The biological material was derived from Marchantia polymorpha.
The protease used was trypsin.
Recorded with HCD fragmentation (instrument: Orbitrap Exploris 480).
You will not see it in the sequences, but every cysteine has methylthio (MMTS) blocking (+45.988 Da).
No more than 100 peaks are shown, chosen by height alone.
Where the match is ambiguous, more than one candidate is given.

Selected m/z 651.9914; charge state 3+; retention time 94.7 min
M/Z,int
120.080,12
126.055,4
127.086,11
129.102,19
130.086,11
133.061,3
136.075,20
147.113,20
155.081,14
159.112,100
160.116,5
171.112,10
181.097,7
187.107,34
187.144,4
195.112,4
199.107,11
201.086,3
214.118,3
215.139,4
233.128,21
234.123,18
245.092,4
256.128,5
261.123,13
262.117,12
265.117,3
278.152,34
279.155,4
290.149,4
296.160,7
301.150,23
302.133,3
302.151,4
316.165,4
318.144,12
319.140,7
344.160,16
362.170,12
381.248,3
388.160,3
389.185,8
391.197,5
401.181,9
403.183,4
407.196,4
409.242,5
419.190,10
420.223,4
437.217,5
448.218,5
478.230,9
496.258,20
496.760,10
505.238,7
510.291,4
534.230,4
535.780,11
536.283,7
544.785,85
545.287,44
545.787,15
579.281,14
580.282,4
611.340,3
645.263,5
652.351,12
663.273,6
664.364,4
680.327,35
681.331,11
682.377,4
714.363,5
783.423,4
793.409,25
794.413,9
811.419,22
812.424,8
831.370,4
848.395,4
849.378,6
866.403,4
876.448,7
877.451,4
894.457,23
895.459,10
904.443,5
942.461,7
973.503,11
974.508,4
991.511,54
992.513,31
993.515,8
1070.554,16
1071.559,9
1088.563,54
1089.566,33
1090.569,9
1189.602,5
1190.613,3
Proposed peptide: SVNFGPYTPPTITTAEMK (firm, 99%)
PTMs: none
Share of listed intensity explained: 87%
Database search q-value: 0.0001
From protein: Uncharacterized protein (AXG93_163s1270, A0A176VCA7)
Location: 1303-1320
Protein's organism: Marchantia polymorpha
Measured neutral mass: 1952.952 Da
Stretches of unproven order: S1-V2, P6-Y7
Assignments: 147.11 y1 +K, 278.15 y2 +M, 407.20 y3 +E, 478.23 y4 +A, 579.28 y5 +T, 680.33 y6 +T, 793.41 y7 +I, 894.46 y8 +T, 991.51 y9 +P, 496.26 y9²⁺, 1088.56 y10 +P, 544.79 y10²⁺, 1189.60 y11 +T, 187.11 b2 +SV, 301.15 b3 +N, 448.22 b4 +F, 505.24 b5 +G, 866.40 b8 +PYT, 129.10 y1-H2O, 130.09 y1-NH3, 261.12 y2-NH3, 389.19 y3-H2O, 876.45 y8-H2O, 973.50 y9-H2O, 1070.55 y10-H2O, 535.78 y10-H2O²⁺, 848.40 b8-H2O, 849.38 b8-NH3, 159.11 a2, 420.22 a4, 127.09 GP-CO internal, 155.08 GP internal, 171.11 TP-CO internal, 181.10 TP-H2O internal, 187.14 TI-CO internal, 195.11 PP internal, 199.11 TP internal, 201.09 AE internal, 214.12 VN internal, 215.14 TI internal, 234.12 NF-CO internal, 262.12 NF internal, 265.12 YT internal, 296.16 TPP internal, 302.13 TAE internal, 302.15 FGP internal, 318.14 GPY internal, 319.14 NFG internal, 344.16 PYT-H2O internal, 362.17 PYT internal, 403.18 TTAE internal, 409.24 PPTI internal, 419.19 GPYT internal, 510.29 PPTIT internal, 611.34 PPTITT internal, 120.08 imm F, 136.08 imm Y, 160.12 a2 iso1, 279.16 y2 iso1, 496.76 y9²⁺ iso1, 536.28 y10-H2O²⁺ iso1, 545.29 y10²⁺ iso1, 545.79 y10²⁺ iso2, 580.28 y5 iso1, 681.33 y6 iso1, 794.41 y7 iso1, 877.45 y8-H2O iso1, 895.46 y8 iso1, 974.51 y9-H2O iso1, 992.51 y9 iso1, 993.52 y9 iso2, 1071.56 y10-H2O iso1, 1089.57 y10 iso1, 1090.57 y10 iso2, 1190.61 y11 iso1